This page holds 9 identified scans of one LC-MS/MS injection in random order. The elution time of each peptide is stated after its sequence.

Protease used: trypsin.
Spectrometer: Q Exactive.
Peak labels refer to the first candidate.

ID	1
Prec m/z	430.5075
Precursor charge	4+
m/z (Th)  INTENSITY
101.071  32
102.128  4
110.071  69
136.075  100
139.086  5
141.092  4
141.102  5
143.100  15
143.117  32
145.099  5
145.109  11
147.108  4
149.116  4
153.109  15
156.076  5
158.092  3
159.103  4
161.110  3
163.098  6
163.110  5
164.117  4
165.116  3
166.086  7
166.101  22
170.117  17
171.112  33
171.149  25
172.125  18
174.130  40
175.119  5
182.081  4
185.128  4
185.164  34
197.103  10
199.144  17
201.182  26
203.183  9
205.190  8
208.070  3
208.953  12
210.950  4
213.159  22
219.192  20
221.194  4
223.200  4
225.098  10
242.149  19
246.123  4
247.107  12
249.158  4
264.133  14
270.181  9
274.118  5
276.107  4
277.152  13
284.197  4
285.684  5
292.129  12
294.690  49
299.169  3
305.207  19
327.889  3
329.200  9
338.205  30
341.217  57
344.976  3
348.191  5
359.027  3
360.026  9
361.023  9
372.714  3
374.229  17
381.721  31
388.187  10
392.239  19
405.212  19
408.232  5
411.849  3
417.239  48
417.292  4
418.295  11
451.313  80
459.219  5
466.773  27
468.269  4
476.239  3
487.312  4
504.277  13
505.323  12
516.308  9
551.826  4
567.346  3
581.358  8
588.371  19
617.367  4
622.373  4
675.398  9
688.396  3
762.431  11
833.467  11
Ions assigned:
m/z 101.071: imm Q
m/z 110.071: imm H
m/z 136.075: imm Y
m/z 143.117: int. AV-CO
m/z 171.112: int. AV
m/z 171.149: int. VV-CO
m/z 185.128: int. LA
m/z 185.164: a2
m/z 197.103: int. SH-CO
m/z 199.144: int. VV
m/z 213.159: b2
m/z 225.098: int. SH
m/z 242.149: int. IQ
m/z 249.158: int. YL-CO
m/z 264.133: int. QY-CO
m/z 270.181: int. AVV
m/z 277.152: int. YL
m/z 284.197: int. LAV
m/z 292.129: int. QY
m/z 294.690: y2++
m/z 305.207: tag ion
m/z 329.200: y3-H2O++
m/z 338.205: y3++
m/z 341.217: b3
m/z 348.191: int. YLA
m/z 372.714: y4-H2O++
m/z 381.721: y4++
m/z 405.212: int. IQY
m/z 408.232: y5-H2O++
m/z 417.239: y5++
m/z 451.313: y1
m/z 466.773: y6++
m/z 504.277: b4
m/z 516.308: y7++
m/z 551.826: y8++
m/z 588.371: y2
m/z 617.367: b5
m/z 675.398: y3
m/z 688.396: b6
m/z 762.431: y4
m/z 833.467: y5
Rank 1: VIQYLAVVASSHK[+304.2054] (confident, 99%)
Recorded at 33.2 min

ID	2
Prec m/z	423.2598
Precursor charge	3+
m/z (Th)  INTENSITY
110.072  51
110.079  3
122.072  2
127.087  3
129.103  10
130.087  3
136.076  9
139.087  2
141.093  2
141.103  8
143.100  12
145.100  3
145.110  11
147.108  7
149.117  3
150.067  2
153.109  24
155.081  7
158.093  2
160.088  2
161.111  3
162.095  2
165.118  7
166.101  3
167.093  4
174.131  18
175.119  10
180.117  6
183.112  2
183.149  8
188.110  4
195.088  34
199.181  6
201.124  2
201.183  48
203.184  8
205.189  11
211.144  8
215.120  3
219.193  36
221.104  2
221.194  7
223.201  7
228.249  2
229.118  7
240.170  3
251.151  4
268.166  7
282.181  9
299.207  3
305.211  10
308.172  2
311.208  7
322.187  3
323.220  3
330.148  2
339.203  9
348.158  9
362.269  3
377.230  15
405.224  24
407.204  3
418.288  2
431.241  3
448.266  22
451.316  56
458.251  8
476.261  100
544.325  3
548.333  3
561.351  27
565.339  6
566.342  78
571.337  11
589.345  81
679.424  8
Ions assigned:
m/z 110.072: imm H
m/z 127.087: int. GP-CO
m/z 155.081: int. GP
m/z 167.093: a2
m/z 183.149: int. PL-CO
m/z 195.088: b2
m/z 201.124: int. ID-CO
m/z 211.144: int. PL
m/z 229.118: int. ID
m/z 268.166: int. GPL
m/z 282.181: int. PLA
m/z 305.211: tag ion
m/z 339.203: int. GPLA
m/z 377.230: a4
m/z 405.224: b4
m/z 448.266: a5
m/z 451.316: y1
m/z 458.251: b5-H2O
m/z 476.261: b5
m/z 548.333: y2-H2O
m/z 561.351: a6
m/z 566.342: y2
m/z 571.337: b6-H2O
m/z 589.345: b6
m/z 679.424: y3
Rank 1: HGPLALIDK[+304.2054] (confident, 99%)
Recorded at 24.2 min

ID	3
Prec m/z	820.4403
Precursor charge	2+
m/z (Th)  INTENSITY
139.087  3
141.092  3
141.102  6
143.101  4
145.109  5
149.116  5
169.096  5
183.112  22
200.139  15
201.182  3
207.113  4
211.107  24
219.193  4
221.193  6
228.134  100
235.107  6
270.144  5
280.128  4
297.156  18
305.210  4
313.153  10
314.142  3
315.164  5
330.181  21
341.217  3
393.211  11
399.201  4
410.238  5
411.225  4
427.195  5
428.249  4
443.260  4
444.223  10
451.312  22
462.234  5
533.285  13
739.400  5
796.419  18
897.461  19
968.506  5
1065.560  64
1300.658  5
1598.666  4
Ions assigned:
m/z 141.102: int. PA-CO
m/z 169.096: int. PA
m/z 200.139: a2
m/z 207.113: int. SF-CO
m/z 211.107: b2-NH3
m/z 228.134: b2
m/z 235.107: int. SF
m/z 270.144: int. PAT
m/z 297.156: int. NIS-H2O
m/z 305.210: tag ion
m/z 315.164: int. NIS
m/z 341.217: b3
m/z 410.238: b4-H2O
m/z 411.225: b4-NH3
m/z 428.249: b4
m/z 451.312: y1
m/z 462.234: int. NISF
m/z 533.285: y7++
m/z 739.400: y3
m/z 796.419: y4
m/z 897.461: y5
m/z 968.506: y6
m/z 1065.560: y7
Rank 1: LNISFPATGC[+57.0215]QK[+304.2054] (confident, 99%)
Recorded at 31.5 min

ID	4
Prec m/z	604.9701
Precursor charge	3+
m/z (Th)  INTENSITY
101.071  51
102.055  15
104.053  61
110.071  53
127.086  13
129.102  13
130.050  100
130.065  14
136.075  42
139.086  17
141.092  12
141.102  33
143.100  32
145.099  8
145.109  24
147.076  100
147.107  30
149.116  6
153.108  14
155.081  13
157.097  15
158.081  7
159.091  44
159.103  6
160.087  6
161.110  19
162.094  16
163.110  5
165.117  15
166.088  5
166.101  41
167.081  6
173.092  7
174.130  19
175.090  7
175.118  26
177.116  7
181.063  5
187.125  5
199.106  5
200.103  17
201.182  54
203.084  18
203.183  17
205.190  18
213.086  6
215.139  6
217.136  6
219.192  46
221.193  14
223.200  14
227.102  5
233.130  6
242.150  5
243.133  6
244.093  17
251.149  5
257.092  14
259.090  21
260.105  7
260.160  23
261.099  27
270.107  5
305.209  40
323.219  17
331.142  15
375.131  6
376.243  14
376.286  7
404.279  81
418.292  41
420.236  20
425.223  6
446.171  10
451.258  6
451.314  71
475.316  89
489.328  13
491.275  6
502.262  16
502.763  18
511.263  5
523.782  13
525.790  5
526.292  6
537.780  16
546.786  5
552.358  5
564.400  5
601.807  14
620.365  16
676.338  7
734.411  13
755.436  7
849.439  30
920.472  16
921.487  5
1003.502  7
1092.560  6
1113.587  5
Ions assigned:
m/z 101.071: imm Q
m/z 104.053: imm M
m/z 130.050: y1-NH3
m/z 147.076: y1
m/z 242.150: y2-H2O
m/z 243.133: y2-NH3
m/z 260.160: y2
m/z 305.209: tag ion
m/z 331.142: int. AMQ
m/z 375.131: int. MQD
m/z 376.286: a1
m/z 404.279: b1
m/z 446.171: int. AMQD
m/z 475.316: b2
m/z 734.411: b4
m/z 849.439: b5
m/z 920.472: b6
m/z 1092.560: b8
Rank 1: [+304.2054]-VAMQDATAQMAMLQ (confident, 99%)
Recorded at 51.3 min

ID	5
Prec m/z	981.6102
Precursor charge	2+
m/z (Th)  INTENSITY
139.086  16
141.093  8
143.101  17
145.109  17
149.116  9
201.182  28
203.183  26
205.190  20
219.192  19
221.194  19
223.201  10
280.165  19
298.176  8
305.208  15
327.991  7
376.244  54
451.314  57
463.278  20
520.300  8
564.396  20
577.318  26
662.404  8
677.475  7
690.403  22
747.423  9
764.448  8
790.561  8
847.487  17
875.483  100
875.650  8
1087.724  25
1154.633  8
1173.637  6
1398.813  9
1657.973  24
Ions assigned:
m/z 280.165: int. PLS-H2O
m/z 298.176: int. PLS
m/z 305.208: tag ion
m/z 376.244: b1
m/z 451.314: y1
m/z 463.278: b2
m/z 520.300: b3
m/z 564.396: y2
m/z 577.318: b4
m/z 662.404: a5
m/z 677.475: y3
m/z 690.403: b5
m/z 747.423: b6
m/z 790.561: y4
m/z 847.487: a7
m/z 875.483: b7
m/z 1087.724: y7
m/z 1154.633: b10-H2O
m/z 1398.813: b12
Rank 1: [+304.2054]-ASGGIGQPLSLLLK[+304.2054] (confident, 99%)
Recorded at 55.7 min

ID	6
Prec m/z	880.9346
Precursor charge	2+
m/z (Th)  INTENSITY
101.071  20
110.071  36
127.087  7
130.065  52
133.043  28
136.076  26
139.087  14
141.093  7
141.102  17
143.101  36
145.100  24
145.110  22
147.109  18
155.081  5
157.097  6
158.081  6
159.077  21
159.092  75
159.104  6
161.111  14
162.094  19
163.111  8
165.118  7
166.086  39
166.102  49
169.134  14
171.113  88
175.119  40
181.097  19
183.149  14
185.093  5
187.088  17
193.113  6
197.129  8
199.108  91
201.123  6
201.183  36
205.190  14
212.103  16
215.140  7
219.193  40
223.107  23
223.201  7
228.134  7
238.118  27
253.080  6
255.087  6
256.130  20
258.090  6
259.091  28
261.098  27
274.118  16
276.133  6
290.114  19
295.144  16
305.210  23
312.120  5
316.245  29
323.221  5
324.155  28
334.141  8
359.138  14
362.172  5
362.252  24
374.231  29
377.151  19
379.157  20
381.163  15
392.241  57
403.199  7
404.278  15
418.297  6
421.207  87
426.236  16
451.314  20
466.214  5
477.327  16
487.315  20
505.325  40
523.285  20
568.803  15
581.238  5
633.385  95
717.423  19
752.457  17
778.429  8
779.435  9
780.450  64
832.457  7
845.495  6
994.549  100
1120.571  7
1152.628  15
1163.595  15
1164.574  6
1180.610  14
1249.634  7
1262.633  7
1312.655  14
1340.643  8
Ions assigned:
m/z 101.071: imm Q
m/z 133.043: imm C(cam)
m/z 159.092: imm W
m/z 166.086: y1
m/z 223.107: y2
m/z 238.118: int. PTG-H2O
m/z 256.130: int. PTG
m/z 305.210: tag ion
m/z 324.155: y3
m/z 359.138: int. C[+57.0215]PT
m/z 362.172: int. FVD
m/z 392.241: b1
m/z 403.199: y4-H2O
m/z 421.207: y4
m/z 477.327: a2
m/z 487.315: b2-H2O
m/z 505.325: b2
m/z 581.238: y5
m/z 633.385: b3
m/z 752.457: a4
m/z 780.450: b4
m/z 994.549: b6
m/z 1152.628: a7
m/z 1163.595: b7-NH3
m/z 1180.610: b7
m/z 1312.655: a8
m/z 1340.643: b8
Rank 1: [+304.2054]-SIQFVDWC[+57.0215]PTGF (confident, 99%)
Recorded at 57.0 min

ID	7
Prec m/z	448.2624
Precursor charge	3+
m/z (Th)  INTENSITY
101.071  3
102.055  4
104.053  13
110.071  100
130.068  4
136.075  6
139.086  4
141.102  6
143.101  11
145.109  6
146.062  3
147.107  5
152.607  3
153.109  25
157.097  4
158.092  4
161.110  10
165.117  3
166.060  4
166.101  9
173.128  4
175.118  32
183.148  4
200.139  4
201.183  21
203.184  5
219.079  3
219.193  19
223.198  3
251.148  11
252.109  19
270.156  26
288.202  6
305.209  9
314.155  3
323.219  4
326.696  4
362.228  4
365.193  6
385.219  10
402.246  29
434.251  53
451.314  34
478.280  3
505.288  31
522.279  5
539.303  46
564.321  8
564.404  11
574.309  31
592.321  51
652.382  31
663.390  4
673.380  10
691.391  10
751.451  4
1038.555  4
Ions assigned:
m/z 102.055: imm E
m/z 110.071: imm H
m/z 158.092: y1-NH3
m/z 175.118: y1
m/z 251.148: int. LH
m/z 252.109: int. HN
m/z 270.156: y4++
m/z 288.202: y2
m/z 305.209: tag ion
m/z 326.696: y5++
m/z 365.193: int. LHN
m/z 385.219: y3-NH3
m/z 402.246: y3
m/z 434.251: b1
m/z 505.288: b2
m/z 522.279: y4-NH3
m/z 539.303: y4
m/z 564.321: a3
m/z 574.309: b3-H2O
m/z 592.321: b3
m/z 652.382: y5
m/z 663.390: a4
m/z 673.380: b4-H2O
m/z 691.391: b4
m/z 751.451: y6
m/z 1038.555: b7-NH3
Rank 1: [+304.2054]-EASVLHNLR (confident, 99%)
Recorded at 15.9 min

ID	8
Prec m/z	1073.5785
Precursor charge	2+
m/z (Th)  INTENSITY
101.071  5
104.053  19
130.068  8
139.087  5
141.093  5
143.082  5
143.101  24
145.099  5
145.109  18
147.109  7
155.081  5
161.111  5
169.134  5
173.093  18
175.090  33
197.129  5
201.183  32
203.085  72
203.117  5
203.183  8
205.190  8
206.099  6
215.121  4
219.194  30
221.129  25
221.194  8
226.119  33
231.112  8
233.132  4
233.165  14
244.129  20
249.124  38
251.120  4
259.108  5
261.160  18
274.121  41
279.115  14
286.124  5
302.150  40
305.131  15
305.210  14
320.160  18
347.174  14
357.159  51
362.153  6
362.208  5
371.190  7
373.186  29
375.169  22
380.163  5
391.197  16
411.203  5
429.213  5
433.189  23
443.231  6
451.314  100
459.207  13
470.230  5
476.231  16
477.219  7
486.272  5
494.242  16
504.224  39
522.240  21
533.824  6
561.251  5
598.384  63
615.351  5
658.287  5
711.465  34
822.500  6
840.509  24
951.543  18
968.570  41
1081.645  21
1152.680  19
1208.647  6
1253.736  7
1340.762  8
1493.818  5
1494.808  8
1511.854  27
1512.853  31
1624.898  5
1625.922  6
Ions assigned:
m/z 101.071: imm Q
m/z 104.053: imm M
m/z 143.082: int. AA
m/z 155.081: int. AT-H2O
m/z 173.093: int. AT
m/z 175.090: a2
m/z 203.085: b2
m/z 221.129: int. TF-CO
m/z 226.119: int. AAT-H2O
m/z 231.112: int. TF-H2O
m/z 233.165: int. FI-CO
m/z 244.129: int. AAT
m/z 249.124: int. TF
m/z 261.160: int. FI
m/z 274.121: b3
m/z 302.150: int. ATF-H2O
m/z 305.210: tag ion
m/z 320.160: int. ATF
m/z 347.174: a4
m/z 357.159: b4-H2O
m/z 362.208: int. TFI
m/z 371.190: int. IQE
m/z 375.169: b4
m/z 391.197: int. AATF
m/z 451.314: y1
m/z 494.242: a5
m/z 504.224: b5-H2O
m/z 522.240: b5
m/z 598.384: y2
m/z 711.465: y3
m/z 822.500: y4-H2O
m/z 840.509: y4
m/z 951.543: y5-NH3
m/z 968.570: y5
m/z 1081.645: y6
m/z 1152.680: y7
m/z 1253.736: y8
m/z 1340.762: y9
m/z 1493.818: y11-H2O
m/z 1494.808: y11-NH3
m/z 1511.854: y11
m/z 1512.853: y11 isotope
m/z 1624.898: y12
Rank 1: MAATFIGNSTAIQELFK[+304.2054] (confident, 99%)
Recorded at 56.5 min

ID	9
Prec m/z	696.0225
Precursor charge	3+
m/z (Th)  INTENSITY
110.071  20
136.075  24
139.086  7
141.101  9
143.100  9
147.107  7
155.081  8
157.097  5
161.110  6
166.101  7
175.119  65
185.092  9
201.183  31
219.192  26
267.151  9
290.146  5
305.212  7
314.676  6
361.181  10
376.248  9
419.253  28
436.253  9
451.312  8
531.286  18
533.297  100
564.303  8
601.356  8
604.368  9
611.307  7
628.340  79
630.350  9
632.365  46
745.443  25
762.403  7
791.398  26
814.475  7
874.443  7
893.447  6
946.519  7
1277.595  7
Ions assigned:
m/z 136.075: imm Y
m/z 155.081: int. PG
m/z 175.119: y1
m/z 290.146: y2
m/z 305.212: tag ion
m/z 314.676: y6++
m/z 361.181: y3
m/z 419.253: b1
m/z 531.286: y5
m/z 533.297: b2
m/z 604.368: a3
m/z 611.307: y6-NH3
m/z 628.340: y6
m/z 632.365: b3
m/z 745.443: b4
m/z 791.398: y7
m/z 814.475: b5-H2O
m/z 874.443: y8-CH4SO
m/z 946.519: b7
Rank 1: [+304.2054]-NNVLSGGTTM[+15.9949]YPGIADR (confident, 99%)
Recorded at 27.2 min